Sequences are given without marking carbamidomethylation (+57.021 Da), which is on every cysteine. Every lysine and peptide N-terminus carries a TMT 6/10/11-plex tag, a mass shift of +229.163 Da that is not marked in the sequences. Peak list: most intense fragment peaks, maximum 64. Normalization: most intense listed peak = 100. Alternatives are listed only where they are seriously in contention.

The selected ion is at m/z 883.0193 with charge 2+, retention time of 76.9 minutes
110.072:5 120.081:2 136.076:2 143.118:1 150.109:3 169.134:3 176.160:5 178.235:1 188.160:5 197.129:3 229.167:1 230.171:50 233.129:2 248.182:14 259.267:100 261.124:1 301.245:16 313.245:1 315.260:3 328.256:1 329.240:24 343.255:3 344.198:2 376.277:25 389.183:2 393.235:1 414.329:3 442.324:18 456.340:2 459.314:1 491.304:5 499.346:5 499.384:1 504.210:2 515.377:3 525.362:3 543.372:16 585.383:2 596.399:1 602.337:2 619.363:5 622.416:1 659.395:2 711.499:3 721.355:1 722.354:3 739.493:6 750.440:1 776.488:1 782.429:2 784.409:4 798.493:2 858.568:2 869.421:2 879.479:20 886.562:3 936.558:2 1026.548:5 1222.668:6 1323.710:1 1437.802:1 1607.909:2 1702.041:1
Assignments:
120.081,imm F
136.076,imm Y
169.134,PV-CO internal
197.129,PV internal
230.171,tag ion
233.129,PY-CO internal
261.124,PY internal
301.245,a1
329.240,b1
344.198,PVF internal
376.277,y1
389.183,PYQ internal
414.329,a2
442.324,b2
491.304,y2
504.210,PYQD internal
515.377,a3
525.362,b3-H2O
543.372,b3
602.337,y3-NH3
619.363,y3
622.416,b4-H2O
711.499,a5
739.493,b5
782.429,y4
858.568,a6
879.479,y5
886.562,b6
1026.548,y6
1222.668,y8
1323.710,y9
Best candidate: VLTPVFPYQDK - secure
Formula: C79[13C]8H135N15[15N]2O21 | Precursor error: +0.7 ppm | Cleavages seen: 9 of 10 | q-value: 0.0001 | Precursor neutral mass: 1764.024 Da

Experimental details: Species: Bacillus subtilis PY79. Proteins were subjected to digestion with trypsin. For these measurements the instrument was Orbitrap Fusion.